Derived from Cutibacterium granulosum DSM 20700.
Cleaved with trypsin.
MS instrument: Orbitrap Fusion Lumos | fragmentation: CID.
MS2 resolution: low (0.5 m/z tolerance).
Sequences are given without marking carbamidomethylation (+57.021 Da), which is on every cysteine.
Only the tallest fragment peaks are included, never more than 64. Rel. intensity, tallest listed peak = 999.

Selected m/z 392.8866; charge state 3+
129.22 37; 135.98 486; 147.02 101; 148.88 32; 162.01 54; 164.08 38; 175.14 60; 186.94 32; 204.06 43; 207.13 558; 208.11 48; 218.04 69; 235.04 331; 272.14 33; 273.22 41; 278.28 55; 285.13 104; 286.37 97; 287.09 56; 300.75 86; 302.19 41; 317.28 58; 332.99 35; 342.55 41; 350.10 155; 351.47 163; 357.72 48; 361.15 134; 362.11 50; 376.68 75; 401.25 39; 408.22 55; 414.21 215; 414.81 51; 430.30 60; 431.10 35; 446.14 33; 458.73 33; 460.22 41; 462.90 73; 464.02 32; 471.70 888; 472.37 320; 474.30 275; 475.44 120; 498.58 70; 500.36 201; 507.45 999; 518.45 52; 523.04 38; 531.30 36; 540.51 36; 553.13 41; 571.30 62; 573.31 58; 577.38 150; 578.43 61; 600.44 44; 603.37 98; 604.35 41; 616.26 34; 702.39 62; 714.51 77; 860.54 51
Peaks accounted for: 507.45 = y9(2+); 471.70 = y8(2+); 207.13 = a2; 135.98 = imm Y; 235.04 = b2; 414.21 = y7(2+); 350.10 = b3; 577.38 = y5; 147.02 = y1; 300.75 = b5(2+); 714.51 = y6; 578.43 = y5 isotope; 430.30 = y4; 317.28 = y3; 860.54 = b7; 357.72 = y6(2+); 204.06 = y2
Top hit: YAN[+0.9840]LHFLIGK
Posterior probability: 0.99
Molecular formula: C57H85N13O14 | Calculated mass: 1175.6339 Da | Bond coverage: 9 of 9 | Protein's organism: Cutibacterium granulosum | Precursor neutral mass: 1175.638 Da | Stretches of unproven order: none